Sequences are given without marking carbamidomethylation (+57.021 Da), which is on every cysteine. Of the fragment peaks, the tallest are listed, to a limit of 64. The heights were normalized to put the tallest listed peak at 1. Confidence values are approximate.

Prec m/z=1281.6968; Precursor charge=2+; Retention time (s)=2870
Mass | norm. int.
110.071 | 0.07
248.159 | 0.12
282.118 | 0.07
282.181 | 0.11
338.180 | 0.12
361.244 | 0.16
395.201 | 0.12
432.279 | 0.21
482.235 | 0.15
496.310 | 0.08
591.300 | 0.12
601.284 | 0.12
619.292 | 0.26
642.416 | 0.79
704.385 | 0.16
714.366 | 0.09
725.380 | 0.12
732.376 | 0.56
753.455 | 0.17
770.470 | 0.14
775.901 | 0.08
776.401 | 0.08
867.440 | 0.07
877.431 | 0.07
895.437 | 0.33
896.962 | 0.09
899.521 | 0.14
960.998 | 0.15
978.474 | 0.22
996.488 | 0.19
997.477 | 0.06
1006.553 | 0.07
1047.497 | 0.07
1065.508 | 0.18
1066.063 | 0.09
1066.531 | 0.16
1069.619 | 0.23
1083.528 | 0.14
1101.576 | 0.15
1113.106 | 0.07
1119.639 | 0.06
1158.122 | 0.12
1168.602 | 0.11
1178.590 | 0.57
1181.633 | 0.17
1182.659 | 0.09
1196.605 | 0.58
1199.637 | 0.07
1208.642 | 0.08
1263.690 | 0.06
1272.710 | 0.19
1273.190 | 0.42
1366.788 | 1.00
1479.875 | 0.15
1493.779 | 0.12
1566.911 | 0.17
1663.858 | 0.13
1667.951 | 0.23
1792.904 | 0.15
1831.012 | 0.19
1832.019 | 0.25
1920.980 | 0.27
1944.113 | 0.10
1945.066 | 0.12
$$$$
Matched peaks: 248.159 -> y2 +TK, 361.244 -> y3 +L, 432.279 -> y4 +A, 642.416 -> y6 +PL, 770.470 -> y7 +Q, 899.521 -> y8 +E, 1069.619 -> y10 +GL, 1366.788 -> y13 +PSL, 1479.875 -> y14 +L, 1566.911 -> y15 +S, 1667.951 -> y16 +T, 1831.012 -> y17 +Y, 1944.113 -> y18 +L, 1113.106 -> y21²⁺ +GSH, 1181.633 -> y22²⁺ +H, 338.180 -> b3 +SLH, 395.201 -> b4 +G, 482.235 -> b5 +S, 619.292 -> b6 +H, 732.376 -> b7 +L, 895.437 -> b8 +Y, 996.488 -> b9 +T, 1083.528 -> b10 +S, 1196.605 -> b11 +L, 1493.779 -> b14 +PSL, 775.901 -> b15²⁺ +G, 1663.858 -> b16 +L, 1792.904 -> b17 +E, 896.962 -> b17²⁺, 1920.980 -> b18 +Q, 960.998 -> b18²⁺, 1066.063 -> b20²⁺ +PL, 1101.576 -> b21²⁺ +A, 1158.122 -> b22²⁺ +L, 1208.642 -> b23²⁺ +T, 753.455 -> y7-NH3, 601.284 -> b6-H2O, 714.366 -> b7-H2O, 877.431 -> b8-H2O, 978.474 -> b9-H2O, 1065.508 -> b10-H2O, 1178.590 -> b11-H2O, 1199.637 -> b23-H2O²⁺, 591.300 -> a6, 704.385 -> a7, 867.440 -> a8, 1168.602 -> a11, 1273.190 -> precursor-NH3²⁺, 282.118 -> int(HGS), 282.181 -> int(PLA), 496.310 -> int(PLALT), 110.071 -> Imm-H, 776.401 -> b15²⁺ 13C, 1832.019 -> y17 13C
Suggested sequence: SLHGSHLYTSLPSLGLEQPLALTK - confident, 99%
Modifications: none; Elemental formula: C116H188N30O35; Backbone bonds with an ion: 19 of 23; Source protein: Transcription cofactor vestigial-like protein 4 (VGLL4, Q14135); Location: 114-137; Protein's organism: Homo sapiens; Observed mass: 2561.379 Da

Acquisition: Material from Homo sapiens was analysed. Peptides were fragmented with HCD.